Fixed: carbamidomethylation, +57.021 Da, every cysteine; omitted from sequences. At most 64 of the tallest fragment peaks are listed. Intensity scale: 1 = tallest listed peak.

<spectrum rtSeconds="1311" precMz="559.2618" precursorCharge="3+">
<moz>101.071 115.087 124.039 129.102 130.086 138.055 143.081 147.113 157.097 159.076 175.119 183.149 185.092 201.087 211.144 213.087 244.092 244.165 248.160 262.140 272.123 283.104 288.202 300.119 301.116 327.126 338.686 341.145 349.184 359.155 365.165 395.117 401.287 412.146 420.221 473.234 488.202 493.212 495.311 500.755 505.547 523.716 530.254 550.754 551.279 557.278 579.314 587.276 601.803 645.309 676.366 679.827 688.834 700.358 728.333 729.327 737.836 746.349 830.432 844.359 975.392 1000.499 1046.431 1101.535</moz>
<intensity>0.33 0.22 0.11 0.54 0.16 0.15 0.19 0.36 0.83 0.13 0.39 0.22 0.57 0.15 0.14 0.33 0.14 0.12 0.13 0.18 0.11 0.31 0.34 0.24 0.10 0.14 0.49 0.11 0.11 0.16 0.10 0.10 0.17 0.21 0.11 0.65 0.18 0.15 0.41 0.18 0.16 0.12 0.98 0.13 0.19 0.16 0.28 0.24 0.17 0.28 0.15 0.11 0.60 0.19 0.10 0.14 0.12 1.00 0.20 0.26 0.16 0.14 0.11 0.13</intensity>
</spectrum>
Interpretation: SPDSSTTGDKLNPNDK
Posterior probability: 99%
Chemical formula: C67H110N20O30 | Share of listed intensity explained: 51% | Measured neutral mass: 1674.764 Da | Stretches of unproven order: G8-K10, P13-N14
Ion assignments:
129.102 y_1-H2O
130.086 y_1-NH3
147.113 y_1
157.097 a_2
159.076 TG internal
185.092 b_2
213.087 PD internal
262.140 y_2
272.123 a_3
300.119 b_3
359.155 y_3-NH3
473.234 y_4
500.755 y_9^2+
530.254 y_15^3+
551.279 y_10^2+
587.276 y_5
601.803 y_11^2+
679.827 y_13-H2O^2+
688.834 y_13^2+
700.358 y_6
737.836 y_14-NH3^2+
746.349 y_14^2+
1000.499 y_9

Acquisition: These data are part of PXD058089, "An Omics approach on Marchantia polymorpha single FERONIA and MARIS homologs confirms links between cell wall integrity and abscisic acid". Species sampled: Marchantia polymorpha. Conditions of this sample: run type: fraction series; material: thallus with rhizoids; pooled conditions: Tak-1, Tak-2, Mpfer-1, Mpmri-1; extract: strong cation exchange fractionation; fraction: SCX fraction 5. Digestion enzyme: trypsin. Run on Q Exactive Plus, fragmented with HCD.